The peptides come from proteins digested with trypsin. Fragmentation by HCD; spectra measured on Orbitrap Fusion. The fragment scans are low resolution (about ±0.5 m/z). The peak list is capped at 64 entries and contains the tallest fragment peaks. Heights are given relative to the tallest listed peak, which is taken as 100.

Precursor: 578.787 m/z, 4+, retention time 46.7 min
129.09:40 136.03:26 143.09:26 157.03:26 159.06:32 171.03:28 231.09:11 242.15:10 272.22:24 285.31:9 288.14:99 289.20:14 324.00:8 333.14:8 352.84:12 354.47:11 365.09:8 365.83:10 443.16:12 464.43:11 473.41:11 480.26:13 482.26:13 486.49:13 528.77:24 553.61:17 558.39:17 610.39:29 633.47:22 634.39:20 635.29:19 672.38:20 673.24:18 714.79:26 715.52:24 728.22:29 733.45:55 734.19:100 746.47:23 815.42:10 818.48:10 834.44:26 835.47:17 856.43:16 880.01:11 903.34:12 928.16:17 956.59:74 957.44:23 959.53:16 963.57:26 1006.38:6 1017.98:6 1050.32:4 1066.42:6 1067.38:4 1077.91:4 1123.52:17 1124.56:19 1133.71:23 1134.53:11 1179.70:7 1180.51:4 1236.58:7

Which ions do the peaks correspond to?
y2 288.14 | y5 634.39 | y6 733.45 | y7 834.44 | y8 963.57 | y8^2 482.26 | y10 1133.71 | y18^3 672.38 | y20^3 714.79 | b2 171.03 | b9 815.42 | b12 1179.70 | b13 1236.58 | a2 143.09 | imm(Y) 136.03 | y7 M+1 835.47 | y10 M+1 1134.53 | b12 M+1 1180.51

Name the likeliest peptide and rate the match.
1. IGGASSRGENSYGLETVCKDIR (99%)